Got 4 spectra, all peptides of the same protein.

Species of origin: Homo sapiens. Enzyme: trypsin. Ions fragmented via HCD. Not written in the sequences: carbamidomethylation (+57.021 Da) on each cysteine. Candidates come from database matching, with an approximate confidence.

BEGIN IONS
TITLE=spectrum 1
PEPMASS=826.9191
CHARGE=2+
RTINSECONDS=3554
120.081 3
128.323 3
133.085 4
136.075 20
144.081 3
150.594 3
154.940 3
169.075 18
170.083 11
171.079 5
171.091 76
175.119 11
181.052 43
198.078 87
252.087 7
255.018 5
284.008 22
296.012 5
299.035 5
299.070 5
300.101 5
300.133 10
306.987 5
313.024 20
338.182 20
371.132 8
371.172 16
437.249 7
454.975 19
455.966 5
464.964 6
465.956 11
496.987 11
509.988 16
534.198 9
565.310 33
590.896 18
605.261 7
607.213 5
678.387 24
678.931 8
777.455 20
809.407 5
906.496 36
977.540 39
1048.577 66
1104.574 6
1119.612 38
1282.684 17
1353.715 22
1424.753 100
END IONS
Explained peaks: 175.12 -> y1 +R; 338.18 -> y2 +Y; 437.25 -> y3 +V; 565.31 -> y4 +Q; 678.39 -> y5 +L; 777.46 -> y6 +V; 906.50 -> y7 +E; 977.54 -> y8 +A; 1048.58 -> y9 +A; 1119.61 -> y10 +A; 1282.68 -> y11 +Y; 1353.72 -> y12 +A; 1424.75 -> y13 +A; 300.13 -> b2 +(ac)-WA; 371.17 -> b3 +A; 136.08 -> imm Y
Suggested sequence: (ac)-WAAYAAAEVLQVYR
Match confidence: probable

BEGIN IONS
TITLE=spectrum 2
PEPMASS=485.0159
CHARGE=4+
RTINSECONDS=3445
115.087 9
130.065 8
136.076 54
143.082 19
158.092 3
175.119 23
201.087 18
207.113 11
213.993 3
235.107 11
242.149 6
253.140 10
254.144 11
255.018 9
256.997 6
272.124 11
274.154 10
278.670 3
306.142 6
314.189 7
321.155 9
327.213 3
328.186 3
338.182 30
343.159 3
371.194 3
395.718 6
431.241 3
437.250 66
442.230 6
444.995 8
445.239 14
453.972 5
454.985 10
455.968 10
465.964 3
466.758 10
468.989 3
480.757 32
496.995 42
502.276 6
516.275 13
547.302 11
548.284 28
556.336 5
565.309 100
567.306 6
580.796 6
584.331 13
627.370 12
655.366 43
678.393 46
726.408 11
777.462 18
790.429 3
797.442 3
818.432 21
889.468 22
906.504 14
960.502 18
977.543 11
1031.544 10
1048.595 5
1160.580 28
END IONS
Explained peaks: 175.12 -> y1 +R; 338.18 -> y2 +Y; 437.25 -> y3 +V; 565.31 -> y4 +Q; 678.39 -> y5 +L; 777.46 -> y6 +V; 906.50 -> y7 +E; 977.54 -> y8 +A; 327.21 -> b3 +GLR; 584.33 -> b5 +WA; 655.37 -> b6 +A; 328.19 -> b6++; 818.43 -> b7 +Y; 889.47 -> b8 +A; 445.24 -> b8++; 960.50 -> b9 +A; 480.76 -> b9++; 1031.54 -> b10 +A; 516.28 -> b10++; 1160.58 -> b11 +E; 580.80 -> b11++; 158.09 -> y1-NH3; 321.16 -> y2-NH3; 547.30 -> y4-H2O; 548.28 -> y4-NH3; 567.31 -> b5-NH3; 556.34 -> a5; 627.37 -> a6; 115.09 -> internal AA-CO; 143.08 -> internal AA; 201.09 -> internal AE; 207.11 -> internal AY-CO; 235.11 -> internal AY; 242.15 -> internal LQ; 272.12 -> internal AAE; 306.14 -> internal AAY; 343.16 -> internal AAAE; 371.19 -> internal AAEV; 136.08 -> imm Y
Suggested sequence: GLRWAAYAAAEVLQVYR
Match confidence: confident

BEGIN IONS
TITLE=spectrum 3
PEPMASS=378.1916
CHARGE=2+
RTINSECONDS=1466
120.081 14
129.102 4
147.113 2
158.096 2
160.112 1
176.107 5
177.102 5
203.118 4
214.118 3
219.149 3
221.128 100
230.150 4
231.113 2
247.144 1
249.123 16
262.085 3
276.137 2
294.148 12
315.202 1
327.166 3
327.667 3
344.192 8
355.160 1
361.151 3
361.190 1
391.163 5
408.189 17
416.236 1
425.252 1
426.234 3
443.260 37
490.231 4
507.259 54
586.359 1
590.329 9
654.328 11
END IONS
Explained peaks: 147.11 -> y1 +K; 294.15 -> y2 +M(ox); 408.19 -> y3 +N; 507.26 -> y4 +V; 654.33 -> y5 +F; 327.67 -> y5++; 249.12 -> b2 +TF; 129.10 -> y1-H2O; 230.15 -> y2-CH4SO; 276.14 -> y2-H2O; 344.19 -> y3-CH4SO; 391.16 -> y3-NH3; 443.26 -> y4-CH4SO; 490.23 -> y4-NH3; 590.33 -> y5-CH4SO; 231.11 -> b2-H2O; 221.13 -> a2; 214.12 -> internal VN; 219.15 -> internal FV-CO; 247.14 -> internal FV; 262.09 -> internal NM(ox); 361.15 -> internal VNM(ox); 361.19 -> internal FVN; 120.08 -> imm F
Suggested sequence: TFVNM(ox)K
Match confidence: confident

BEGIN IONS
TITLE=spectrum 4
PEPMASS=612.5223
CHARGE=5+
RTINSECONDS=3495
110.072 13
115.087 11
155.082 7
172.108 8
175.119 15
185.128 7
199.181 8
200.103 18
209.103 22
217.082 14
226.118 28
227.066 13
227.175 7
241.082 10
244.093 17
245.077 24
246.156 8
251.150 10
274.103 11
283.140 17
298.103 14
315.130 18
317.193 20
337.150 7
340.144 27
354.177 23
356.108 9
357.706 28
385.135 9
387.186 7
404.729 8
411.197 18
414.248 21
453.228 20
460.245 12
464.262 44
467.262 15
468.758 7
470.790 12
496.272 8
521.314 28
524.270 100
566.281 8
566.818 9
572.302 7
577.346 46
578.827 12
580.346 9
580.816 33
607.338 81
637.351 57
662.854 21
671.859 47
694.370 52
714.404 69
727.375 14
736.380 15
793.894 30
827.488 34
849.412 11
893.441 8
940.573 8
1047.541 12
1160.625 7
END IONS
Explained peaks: 175.12 -> y1 +R; 246.16 -> y2 +A; 317.19 -> y3 +A; 464.26 -> y4 +F; 577.35 -> y5 +L; 714.40 -> y6 +H; 357.71 -> y6++; 827.49 -> y7 +L; 414.25 -> y7++; 940.57 -> y8 +L; 470.79 -> y8++; 521.31 -> y9++ +T; 578.83 -> y10++ +D; 607.34 -> y11++ +G; 671.86 -> y12++ +E; 736.38 -> y13++ +E; 793.89 -> y14++ +D; 893.44 -> y16++ +AQ; 209.10 -> b2 +AH; 340.14 -> b3 +M; 453.23 -> b4 +L; 524.27 -> b5 +A; 637.35 -> b6 +L; 694.37 -> b7 +G; 460.25 -> b9++ +PQ; 1047.54 -> b10 +Q; 1160.63 -> b11 +L; 580.82 -> b11++; 662.85 -> y12-H2O++; 727.38 -> y13-H2O++; 849.41 -> y15-NH3++; 572.30 -> b11-NH3++; 496.27 -> a5; 155.08 -> internal GP; 172.11 -> internal AQ-CO; 185.13 -> internal LA; 199.18 -> internal LL-CO; 200.10 -> internal AQ; 217.08 -> internal DT; 226.12 -> internal PQ; 227.07 -> internal DE-H2O; 227.18 -> internal LL; 244.09 -> internal QD; 245.08 -> internal DE; 251.15 -> internal LH; 274.10 -> internal GDT; 283.14 -> internal GPQ; 315.13 -> internal AQD; 354.18 -> internal PQQ; 387.19 -> internal GDTL; 411.20 -> internal GPQQ; 467.26 -> internal PQQL; 580.35 -> internal PQQLL; 110.07 -> imm H
Suggested sequence: AHMLALGPQQLLAQDEEGDTLLHLFAAR
Match confidence: confident

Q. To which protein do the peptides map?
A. NF-kappa-B inhibitor delta (NFKBID, Q8NI38).

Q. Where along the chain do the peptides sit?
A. AHMLALGPQQLLAQDEEGDTLLHLFAAR (32-59), GLRWAAYAAAEVLQVYR (60-76), WAAYAAAEVLQVYR (63-76), TFVNMK (236-241).

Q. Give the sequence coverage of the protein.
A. 51 of 313 residues, which is 16%.